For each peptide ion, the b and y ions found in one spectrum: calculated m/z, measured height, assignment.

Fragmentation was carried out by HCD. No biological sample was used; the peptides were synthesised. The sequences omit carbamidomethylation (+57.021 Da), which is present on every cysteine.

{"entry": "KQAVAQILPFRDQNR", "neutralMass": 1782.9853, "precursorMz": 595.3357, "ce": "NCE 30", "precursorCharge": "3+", "mz_array": [175.12, 257.16, 328.20, 417.22, 418.21, 427.27, 466.74, 523.28, 579.82, 626.36, 643.85, 679.37, 684.39, 728.90, 739.45, 764.42, 828.45, 852.53], "intensity_array": [10.11, 5.26, 2.42, 8.87, 1.72, 2.33, 4.46, 3.64, 4.96, 1.61, 9.52, 32.20, 1.25, 22.81, 2.60, 100.00, 78.86, 1.63], "ion": ["y1", "b2", "b3", "y3", "y6 2+", "b4", "y7 2+", "y8 2+", "y9 2+", "b6", "y10 2+", "y11 2+", "b12 2+", "y12 2+", "b7", "y13 2+", "y14 2+", "b8"]}

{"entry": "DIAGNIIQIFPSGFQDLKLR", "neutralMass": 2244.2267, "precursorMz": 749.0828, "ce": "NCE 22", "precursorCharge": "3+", "mz_array": [229.12, 300.16, 580.82, 584.30, 654.36, 697.39, 710.90, 774.93, 825.45, 831.47, 938.53, 1009.07, 1160.64, 1307.71], "intensity_array": [37.60, 10.01, 31.84, 16.00, 39.21, 15.26, 22.30, 100.00, 6.67, 44.87, 8.00, 37.48, 13.73, 7.02], "ion": ["b2", "b3", "y10 2+", "b6", "y11 2+", "b7", "y12 2+", "y13 2+", "b8", "y14 2+", "b9", "y18 2+", "y10", "y11"]}

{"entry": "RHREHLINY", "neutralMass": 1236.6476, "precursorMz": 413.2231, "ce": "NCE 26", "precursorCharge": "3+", "mz_array": [182.08, 290.16, 294.17, 296.12, 358.69, 409.21, 415.23, 450.27, 471.77, 528.79, 579.31, 829.45], "intensity_array": [18.93, 0.81, 0.22, 6.49, 12.01, 0.29, 31.25, 0.75, 45.75, 100.00, 0.33, 0.16], "ion": ["y1", "b4 2+", "b2", "y2", "b5 2+", "y3", "b6 2+", "b3", "b7 2+", "b8 2+", "b4", "b6"]}